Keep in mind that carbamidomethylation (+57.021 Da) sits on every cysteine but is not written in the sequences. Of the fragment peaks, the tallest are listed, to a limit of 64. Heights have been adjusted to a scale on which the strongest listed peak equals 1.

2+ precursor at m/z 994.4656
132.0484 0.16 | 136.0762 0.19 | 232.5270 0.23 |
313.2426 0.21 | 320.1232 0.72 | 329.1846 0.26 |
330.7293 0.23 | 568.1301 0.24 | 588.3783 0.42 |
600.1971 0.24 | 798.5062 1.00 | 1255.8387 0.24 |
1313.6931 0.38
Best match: FGDYQCNSAM[+15.9949]PISQLLK (prob. 0.60)
Observed mass: 1986.917 Da
Identified fragments:
- 588.3783: y5
- 798.5062: y7
- 320.1232: b3
- 1313.6931: y12-CH4SO
- 329.1846: internal ISQ
- 136.0762: immonium Y

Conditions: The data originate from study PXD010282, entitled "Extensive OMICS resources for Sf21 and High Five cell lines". Organisms in this study: Spodoptera frugiperda and Trichoplusia ni. Experimental condition: strain: High Five; material: cells; extract: tryptic peptides, high pH reversed-phase prefractionated; method: MaxQuant Andromeda peak list, HCD FTMS. Protease for the digest: trypsin. The software merged each recognised isotope cluster into one peak at charge 1.